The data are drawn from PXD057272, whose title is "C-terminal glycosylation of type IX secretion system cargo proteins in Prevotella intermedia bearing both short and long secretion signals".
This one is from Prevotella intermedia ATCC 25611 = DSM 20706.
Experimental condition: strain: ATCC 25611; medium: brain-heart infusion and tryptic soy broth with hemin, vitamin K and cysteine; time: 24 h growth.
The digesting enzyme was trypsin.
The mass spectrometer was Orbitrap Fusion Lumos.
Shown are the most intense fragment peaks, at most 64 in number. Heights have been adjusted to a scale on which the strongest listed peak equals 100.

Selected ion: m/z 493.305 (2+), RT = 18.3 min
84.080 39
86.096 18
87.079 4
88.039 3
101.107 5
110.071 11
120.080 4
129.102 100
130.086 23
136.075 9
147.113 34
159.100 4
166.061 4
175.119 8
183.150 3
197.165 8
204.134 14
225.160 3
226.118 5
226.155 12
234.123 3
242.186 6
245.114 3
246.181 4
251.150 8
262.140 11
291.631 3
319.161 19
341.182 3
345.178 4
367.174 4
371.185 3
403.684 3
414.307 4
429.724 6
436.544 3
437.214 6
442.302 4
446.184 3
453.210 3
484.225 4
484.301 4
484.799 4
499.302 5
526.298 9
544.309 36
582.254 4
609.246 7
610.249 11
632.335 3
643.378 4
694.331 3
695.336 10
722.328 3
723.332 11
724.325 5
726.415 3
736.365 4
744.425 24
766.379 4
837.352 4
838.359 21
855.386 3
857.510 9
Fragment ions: {"84.080": "imm. K-NH3", "86.096": "imm. L/I", "101.107": "a_1", "129.102": "y_1-H2O", "130.086": "y_1-NH3", "147.113": "y_1", "204.134": "y_2", "225.160": "b_2-NH3", "242.186": "b_2", "319.161": "y_3", "341.182": "PKN(deam) internal", "414.307": "a_4", "442.302": "b_4", "484.301": "precursor-H2O++", "484.799": "precursor-H2O++ M+1", "544.309": "y_5", "643.378": "y_6", "726.415": "y_7-H2O", "744.425": "y_7", "857.510": "y_8"}
Candidates:
* KITVPKN(deam)GK | 99%
Elemental formula: C44H80N12O13; Matched intensity: 58%; Bonds covered: 7 of 8; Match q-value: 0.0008; Order not fixed by the main ion series: P5-K6